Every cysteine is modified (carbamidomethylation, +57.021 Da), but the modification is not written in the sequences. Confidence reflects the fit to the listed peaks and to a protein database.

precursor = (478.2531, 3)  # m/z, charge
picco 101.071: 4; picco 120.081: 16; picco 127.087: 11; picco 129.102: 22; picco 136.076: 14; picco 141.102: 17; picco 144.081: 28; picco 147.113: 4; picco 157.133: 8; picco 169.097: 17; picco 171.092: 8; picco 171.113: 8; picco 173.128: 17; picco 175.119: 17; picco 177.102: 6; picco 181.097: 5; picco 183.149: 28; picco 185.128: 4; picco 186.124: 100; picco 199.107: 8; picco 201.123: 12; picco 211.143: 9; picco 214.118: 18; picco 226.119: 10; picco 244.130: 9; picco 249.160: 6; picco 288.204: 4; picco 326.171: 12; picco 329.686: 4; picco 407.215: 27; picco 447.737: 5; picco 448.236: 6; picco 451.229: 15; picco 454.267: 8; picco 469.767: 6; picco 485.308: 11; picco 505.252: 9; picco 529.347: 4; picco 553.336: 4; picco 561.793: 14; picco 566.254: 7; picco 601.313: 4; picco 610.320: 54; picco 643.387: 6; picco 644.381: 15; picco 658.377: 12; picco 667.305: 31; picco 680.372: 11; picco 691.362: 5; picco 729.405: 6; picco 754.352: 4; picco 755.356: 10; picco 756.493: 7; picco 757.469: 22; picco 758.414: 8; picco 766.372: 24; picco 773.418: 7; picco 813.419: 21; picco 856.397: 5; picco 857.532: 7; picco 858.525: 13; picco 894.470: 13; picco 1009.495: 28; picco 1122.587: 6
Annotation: 175.12 [y1] | 451.23 [y3] | 226.12 [y3^2] | 566.25 [y4] | 667.31 [y5] | 766.37 [y6] | 894.47 [y7] | 447.74 [y7^2] | 1009.50 [y8] | 505.25 [y8^2] | 1122.59 [y9] | 561.79 [y9^2] | 610.32 [y10^2] | 407.22 [y10^3] | 214.12 [b2] | 601.31 [y10-H2O^2] | 186.12 [a2] | 173.13 [int. VT-CO] | 183.15 [int. PL-CO] | 201.12 [int. VT] | 211.14 [int. PL] | 244.13 [int. DK] | 326.17 [int. PLD] | 454.27 [int. PLDK] | 553.34 [int. PLDKV] | 120.08 [immonium F] | 448.24 [y7^2+i]
Call: NVPLDKVTDFER
Estimated confidence: firm, 99%
Not ruled out: none
PTMs: none; Chemical formula: C63H101N17O21; Monoisotopic mass: 1431.7358 Da; Source protein: ATP synthase subunit alpha (atpA, A0A6N2U709); Residues: 473-484; Taxon: Bacteroides intestinalis; Neutral mass: 1431.737 Da; Residues whose order the peaks leave open: N1-V2, F10-E11

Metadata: Digestion: trypsin. MS/MS on Orbitrap Exploris 480, fragmentation by HCD.